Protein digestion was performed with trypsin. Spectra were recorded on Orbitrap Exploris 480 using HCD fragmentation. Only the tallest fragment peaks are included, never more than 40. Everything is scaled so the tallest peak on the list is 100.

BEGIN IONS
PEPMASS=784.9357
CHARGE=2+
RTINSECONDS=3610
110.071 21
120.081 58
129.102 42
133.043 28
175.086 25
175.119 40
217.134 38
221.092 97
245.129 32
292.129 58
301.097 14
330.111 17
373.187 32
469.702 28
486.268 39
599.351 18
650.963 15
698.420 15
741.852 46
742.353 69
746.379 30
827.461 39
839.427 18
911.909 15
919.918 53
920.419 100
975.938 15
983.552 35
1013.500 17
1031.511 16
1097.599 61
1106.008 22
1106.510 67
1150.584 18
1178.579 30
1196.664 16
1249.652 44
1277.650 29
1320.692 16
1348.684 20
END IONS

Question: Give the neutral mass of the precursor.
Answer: 1567.857 Da, from (m/z − 1.00728) × 2.

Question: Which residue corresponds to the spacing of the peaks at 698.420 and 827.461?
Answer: The gap comes to 129.041. The residue that fits is glutamate (E), residue mass 129.043.

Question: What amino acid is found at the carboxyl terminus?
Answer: Arginine [R].

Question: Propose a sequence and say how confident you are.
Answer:
1) IGTTVNGVEVLPVDR - 0.99

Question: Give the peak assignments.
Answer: 175.119 (y1) | 486.268 (y4) | 599.351 (y5) | 698.420 (y6) | 827.461 (y7) | 983.552 (y9) | 1097.599 (y10) | 1196.664 (y11)

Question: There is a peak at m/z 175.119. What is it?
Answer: m/z 175.119 is y1: the last residue (R), charge 1+.

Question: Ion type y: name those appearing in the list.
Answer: y1, y4, y5, y6, y7, y9, y10 and y11.